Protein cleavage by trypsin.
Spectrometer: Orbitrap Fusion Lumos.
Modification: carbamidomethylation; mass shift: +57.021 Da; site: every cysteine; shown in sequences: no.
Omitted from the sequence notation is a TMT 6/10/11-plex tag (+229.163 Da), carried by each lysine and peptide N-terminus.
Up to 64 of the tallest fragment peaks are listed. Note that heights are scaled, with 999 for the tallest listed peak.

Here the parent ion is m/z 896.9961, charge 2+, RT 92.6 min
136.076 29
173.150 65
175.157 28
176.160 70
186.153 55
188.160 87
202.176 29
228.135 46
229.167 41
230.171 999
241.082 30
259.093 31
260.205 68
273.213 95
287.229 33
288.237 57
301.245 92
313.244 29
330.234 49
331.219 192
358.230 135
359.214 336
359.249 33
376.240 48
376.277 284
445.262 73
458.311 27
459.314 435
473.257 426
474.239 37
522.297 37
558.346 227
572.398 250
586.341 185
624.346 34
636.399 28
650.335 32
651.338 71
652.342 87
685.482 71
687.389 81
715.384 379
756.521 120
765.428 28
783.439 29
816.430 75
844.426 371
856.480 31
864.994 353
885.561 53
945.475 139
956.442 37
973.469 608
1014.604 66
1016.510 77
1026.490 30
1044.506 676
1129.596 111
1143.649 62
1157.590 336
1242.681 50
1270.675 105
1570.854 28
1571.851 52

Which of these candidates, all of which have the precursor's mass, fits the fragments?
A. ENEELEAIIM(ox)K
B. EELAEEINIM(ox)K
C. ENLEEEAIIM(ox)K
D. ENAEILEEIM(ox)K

C, ENLEEEAIIM(ox)K. Ion matches (b and y): 9 for A, 5 for B, 11 for C and 7 for D.

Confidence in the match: confident, 99%
Fragment matches:
  228.135 internal NL
  230.171 cleaved tag
  241.082 internal EE-H2O
  259.093 internal EE
  331.219 a1
  359.214 b1
  359.249 y1-NH3
  376.277 y1
  445.262 a2
  459.314 y2-CH4SO
  473.257 b2
  558.346 a3
  572.398 y3-CH4SO
  586.341 b3
  636.399 y3
  685.482 y4-CH4SO
  687.389 a4
  715.384 b4
  756.521 y5-CH4SO
  816.430 a5
  844.426 b5
  864.994 parent-CH4SO(2+)
  885.561 y6-CH4SO
  945.475 a6
  956.442 b6-NH3
  973.469 b6
  1014.604 y7-CH4SO
  1016.510 a7
  1026.490 b7-H2O
  1044.506 b7
  1129.596 a8
  1143.649 y8-CH4SO
  1157.590 b8
  1242.681 a9
  1270.675 b9